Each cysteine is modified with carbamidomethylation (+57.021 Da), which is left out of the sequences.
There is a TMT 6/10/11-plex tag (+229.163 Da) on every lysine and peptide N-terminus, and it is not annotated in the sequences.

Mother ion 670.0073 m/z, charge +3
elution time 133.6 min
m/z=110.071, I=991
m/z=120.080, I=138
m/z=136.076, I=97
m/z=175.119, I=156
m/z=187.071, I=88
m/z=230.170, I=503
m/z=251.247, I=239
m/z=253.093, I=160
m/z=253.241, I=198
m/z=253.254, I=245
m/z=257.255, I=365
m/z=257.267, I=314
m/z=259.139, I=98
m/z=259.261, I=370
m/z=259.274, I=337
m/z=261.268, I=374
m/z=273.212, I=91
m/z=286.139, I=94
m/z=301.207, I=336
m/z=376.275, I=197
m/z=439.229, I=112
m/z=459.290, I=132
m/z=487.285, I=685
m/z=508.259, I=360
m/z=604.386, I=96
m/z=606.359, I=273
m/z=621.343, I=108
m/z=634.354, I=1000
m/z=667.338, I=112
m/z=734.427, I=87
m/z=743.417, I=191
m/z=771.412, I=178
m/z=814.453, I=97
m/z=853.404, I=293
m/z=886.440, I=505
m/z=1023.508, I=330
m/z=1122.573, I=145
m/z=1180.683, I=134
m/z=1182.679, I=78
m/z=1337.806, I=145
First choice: AWFHDVGIGEVEYTR
Estimated confidence: 0.99
Competing matches: none
Modifications: only the fixed ones
Calculated mass: 2007.0053 Da
Error: -2.6 ppm
Bond coverage: 10 of 14
Precursor neutral mass: 2007.000 Da
Residues the ladder does not order: G7-I8, G9-E10, V11-E12, Y13-T14
Peak annotations: 110.071 Imm-H, 120.080 Imm-F, 136.076 Imm-Y, 175.119 y1, 187.071 internal GE, 230.170 cleaved tag, 253.093 internal HD, 259.139 y2-NH3, 273.212 a1, 286.139 internal GEV, 301.207 b1, 439.229 y3, 459.290 a2, 487.285 b2, 606.359 a3, 634.354 b3, 667.338 y5, 743.417 a4, 771.412 b4, 853.404 y7, 886.440 b5, 1023.508 y9, 1122.573 y10

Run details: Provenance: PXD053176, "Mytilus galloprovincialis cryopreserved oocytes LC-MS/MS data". organism=Mytilus galloprovincialis. Sample conditions: material: oocytes; multiplexed conditions: seawater control, DMSO 1.5 M, ethylene glycol 1.5 M, each cryoprotectant with flash freezing or monitored slow freezing; fraction: 5. The digest was prepared with trypsin. Spectrometer: LTQ Orbitrap Elite.